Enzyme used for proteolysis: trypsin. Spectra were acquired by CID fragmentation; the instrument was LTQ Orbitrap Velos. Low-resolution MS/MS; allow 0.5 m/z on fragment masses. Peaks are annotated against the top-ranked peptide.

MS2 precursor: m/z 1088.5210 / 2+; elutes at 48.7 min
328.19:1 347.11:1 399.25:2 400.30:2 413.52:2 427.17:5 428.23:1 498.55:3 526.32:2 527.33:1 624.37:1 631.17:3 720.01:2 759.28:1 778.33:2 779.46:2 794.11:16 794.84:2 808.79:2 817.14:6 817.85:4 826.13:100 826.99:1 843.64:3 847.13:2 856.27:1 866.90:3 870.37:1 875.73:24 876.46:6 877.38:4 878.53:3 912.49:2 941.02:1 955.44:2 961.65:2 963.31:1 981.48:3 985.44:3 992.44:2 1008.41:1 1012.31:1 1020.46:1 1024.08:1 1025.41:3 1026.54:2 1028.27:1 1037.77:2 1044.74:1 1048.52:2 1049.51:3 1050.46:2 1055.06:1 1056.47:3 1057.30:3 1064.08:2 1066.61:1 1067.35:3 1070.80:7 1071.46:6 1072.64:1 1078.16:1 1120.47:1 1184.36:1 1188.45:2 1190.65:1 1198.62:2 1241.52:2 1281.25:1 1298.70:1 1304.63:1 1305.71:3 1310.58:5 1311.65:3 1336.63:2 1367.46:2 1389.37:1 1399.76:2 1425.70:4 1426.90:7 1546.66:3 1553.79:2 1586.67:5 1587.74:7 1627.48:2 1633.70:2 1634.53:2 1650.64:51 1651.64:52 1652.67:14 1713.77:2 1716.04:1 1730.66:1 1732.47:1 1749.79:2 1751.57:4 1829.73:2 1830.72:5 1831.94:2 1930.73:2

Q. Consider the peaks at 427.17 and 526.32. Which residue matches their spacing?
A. Measured gap 99.15 versus residue mass 99.07: a match to valine (V).

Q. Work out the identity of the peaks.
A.
631.17,y6
1049.51,y10
1310.58,y12
1425.70,y13
1650.64,y15
826.13,y15^2
1749.79,y16
875.73,y16^2
981.48,y18^2
427.17,b4
526.32,b5
1829.73,b17
1830.72,y17-H2O
399.25,a4
1050.46,y10 isotope
1311.65,y12 isotope
1651.64,y15 isotope

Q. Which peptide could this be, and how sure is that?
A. VDIVVPQDNM(ox)GDVM(ox)GQVTAR
Probability correct: 99%

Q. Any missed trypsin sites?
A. No, none.